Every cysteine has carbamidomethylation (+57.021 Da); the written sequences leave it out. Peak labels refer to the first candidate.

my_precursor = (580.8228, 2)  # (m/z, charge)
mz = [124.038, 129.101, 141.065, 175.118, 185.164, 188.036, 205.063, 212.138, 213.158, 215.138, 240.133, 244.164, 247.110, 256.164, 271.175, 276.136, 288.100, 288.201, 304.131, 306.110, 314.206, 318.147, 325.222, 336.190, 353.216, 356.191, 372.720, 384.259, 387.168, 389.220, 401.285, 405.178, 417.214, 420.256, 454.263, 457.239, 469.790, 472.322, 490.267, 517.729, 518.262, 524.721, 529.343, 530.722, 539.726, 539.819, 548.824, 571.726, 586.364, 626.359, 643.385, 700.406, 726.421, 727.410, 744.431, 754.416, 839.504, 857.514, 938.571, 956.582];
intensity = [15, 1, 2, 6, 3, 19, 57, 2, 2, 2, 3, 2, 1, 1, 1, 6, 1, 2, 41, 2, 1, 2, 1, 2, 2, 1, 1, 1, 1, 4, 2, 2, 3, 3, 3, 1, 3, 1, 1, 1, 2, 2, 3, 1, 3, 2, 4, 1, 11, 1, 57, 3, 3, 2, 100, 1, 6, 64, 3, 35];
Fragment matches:
744.431: y(8)
857.514: y(9)
643.385: y(7)
205.063: b(2)
304.131: b(3)
956.582: y(10)
586.364: y(6)
839.504: y(9)-H2O
175.118: y(1)
276.136: a(3)
389.220: a(4)
548.824: p-CH4SO²⁺
529.343: y(5)
185.164: internal VL-CO
417.214: b(4)
454.263: b(5)-CH4SO
469.790: y(10)-H2O²⁺
420.256: y(9)-H2O²⁺
240.133: b(3)-CH4SO
938.571: y(10)-H2O
726.421: y(8)-H2O
213.158: internal VL
141.065: b(2)-CH4SO
353.216: b(4)-CH4SO
288.201: y(2)
727.410: y(8)-NH3
401.285: y(3)
215.138: internal LT
518.262: b(5)
314.206: internal VLT
271.175: y(2)-NH3
472.322: y(4)
372.720: y(8)²⁺
490.267: a(5)
626.359: y(7)-NH3
247.110: internal M(ox)V
384.259: y(3)-NH3
Top hit: GM(ox)VLTGGGALLR
Posterior probability: 0.99
Other contenders: none
Modified residues: oxidation on M2
Chemical formula: C49H89N15O15S
Calculated monoisotopic mass: 1159.6383 Da
Precursor mass error: -6.3 ppm
Explained intensity: 87%
Bonds covered: 10 of 11
Residues the ladder does not order: G1-M2

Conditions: Proteins were subjected to digestion with trypsin. MS instrument: Orbitrap Fusion Lumos | fragmentation: HCD.